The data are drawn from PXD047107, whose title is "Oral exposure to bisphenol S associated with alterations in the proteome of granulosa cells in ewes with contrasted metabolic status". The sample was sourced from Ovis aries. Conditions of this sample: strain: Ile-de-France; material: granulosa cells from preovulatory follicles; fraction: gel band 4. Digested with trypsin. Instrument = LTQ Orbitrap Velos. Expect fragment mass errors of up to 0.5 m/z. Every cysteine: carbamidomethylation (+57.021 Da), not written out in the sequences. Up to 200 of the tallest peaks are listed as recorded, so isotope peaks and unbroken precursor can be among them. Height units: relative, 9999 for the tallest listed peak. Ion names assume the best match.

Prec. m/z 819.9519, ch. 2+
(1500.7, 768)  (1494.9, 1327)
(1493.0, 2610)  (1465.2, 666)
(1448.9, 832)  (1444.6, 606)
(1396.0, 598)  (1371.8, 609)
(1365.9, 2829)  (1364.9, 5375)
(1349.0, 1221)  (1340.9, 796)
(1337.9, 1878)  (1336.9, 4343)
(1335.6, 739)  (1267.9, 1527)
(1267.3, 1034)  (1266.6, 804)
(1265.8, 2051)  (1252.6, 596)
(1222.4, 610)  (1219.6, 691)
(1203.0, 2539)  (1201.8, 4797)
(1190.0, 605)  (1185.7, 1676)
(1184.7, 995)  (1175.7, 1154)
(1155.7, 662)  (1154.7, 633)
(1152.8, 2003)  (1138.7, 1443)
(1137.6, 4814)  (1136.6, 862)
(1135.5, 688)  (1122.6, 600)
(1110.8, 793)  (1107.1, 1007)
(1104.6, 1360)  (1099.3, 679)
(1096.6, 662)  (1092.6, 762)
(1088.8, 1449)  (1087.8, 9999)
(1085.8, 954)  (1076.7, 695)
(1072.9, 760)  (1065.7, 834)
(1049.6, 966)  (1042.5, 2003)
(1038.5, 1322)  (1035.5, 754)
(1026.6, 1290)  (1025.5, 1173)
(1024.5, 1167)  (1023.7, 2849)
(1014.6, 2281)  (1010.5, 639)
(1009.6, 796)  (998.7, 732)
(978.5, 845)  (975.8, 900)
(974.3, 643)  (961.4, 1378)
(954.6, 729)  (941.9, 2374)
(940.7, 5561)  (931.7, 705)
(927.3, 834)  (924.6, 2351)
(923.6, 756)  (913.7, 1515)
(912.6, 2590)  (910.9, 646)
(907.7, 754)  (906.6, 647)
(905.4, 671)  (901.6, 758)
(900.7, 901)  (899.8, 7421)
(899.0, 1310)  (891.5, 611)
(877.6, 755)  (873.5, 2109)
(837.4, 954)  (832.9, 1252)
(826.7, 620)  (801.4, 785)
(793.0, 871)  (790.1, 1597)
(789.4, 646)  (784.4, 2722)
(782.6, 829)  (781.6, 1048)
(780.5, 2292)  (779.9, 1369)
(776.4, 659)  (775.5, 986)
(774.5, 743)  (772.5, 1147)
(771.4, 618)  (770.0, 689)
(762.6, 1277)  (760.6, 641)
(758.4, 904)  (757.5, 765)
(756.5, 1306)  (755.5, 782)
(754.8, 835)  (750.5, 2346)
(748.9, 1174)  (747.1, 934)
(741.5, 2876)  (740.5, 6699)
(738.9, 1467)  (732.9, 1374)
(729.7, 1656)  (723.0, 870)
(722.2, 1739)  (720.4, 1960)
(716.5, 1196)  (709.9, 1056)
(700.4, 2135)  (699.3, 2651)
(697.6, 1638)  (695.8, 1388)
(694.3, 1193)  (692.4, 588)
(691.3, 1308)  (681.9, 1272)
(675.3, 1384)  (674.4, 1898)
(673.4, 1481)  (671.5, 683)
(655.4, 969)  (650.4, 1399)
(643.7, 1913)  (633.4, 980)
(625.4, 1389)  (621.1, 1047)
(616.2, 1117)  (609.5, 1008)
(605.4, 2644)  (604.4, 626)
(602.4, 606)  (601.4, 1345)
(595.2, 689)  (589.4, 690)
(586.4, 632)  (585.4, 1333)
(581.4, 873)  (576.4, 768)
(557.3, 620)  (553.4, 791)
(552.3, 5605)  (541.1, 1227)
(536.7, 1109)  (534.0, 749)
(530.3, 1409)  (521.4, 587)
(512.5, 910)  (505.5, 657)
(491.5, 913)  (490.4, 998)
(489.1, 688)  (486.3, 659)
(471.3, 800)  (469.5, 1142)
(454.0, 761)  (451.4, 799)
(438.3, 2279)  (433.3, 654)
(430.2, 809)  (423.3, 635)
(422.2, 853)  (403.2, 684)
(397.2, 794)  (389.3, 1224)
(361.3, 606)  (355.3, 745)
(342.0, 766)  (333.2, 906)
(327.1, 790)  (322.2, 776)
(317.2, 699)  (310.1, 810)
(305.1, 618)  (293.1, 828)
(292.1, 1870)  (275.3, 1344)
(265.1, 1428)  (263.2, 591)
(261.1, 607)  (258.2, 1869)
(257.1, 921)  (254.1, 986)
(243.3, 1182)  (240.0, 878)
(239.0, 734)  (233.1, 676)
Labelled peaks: 1087.8 -> b9, 899.8 -> y7, 740.5 -> b6, 552.3 -> y4, 940.7 -> b8, 1364.9 -> b11, 1201.8 -> b10, 741.5 -> b6+i, 1365.9 -> b11+i, 699.3 -> y5, 1493.0 -> b12, 1203.0 -> b10+i, 941.9 -> b8+i, 1014.6 -> y8, 438.3 -> y3, 1088.8 -> b9+i, 625.4 -> b5, 275.3 -> y2, 469.5 -> b4, 900.7 -> y7+i, 451.4 -> b4-H2O, 553.4 -> y4+i, 923.6 -> b8-NH3
Best candidate: INKLRDSLFNYQK - 99%
Molecular formula: C74H119N21O21
Monoisotopic mass: 1637.8889 Da
Error: +0.2 ppm
Matched intensity: 28%
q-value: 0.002
Neutral mass: 1637.889 Da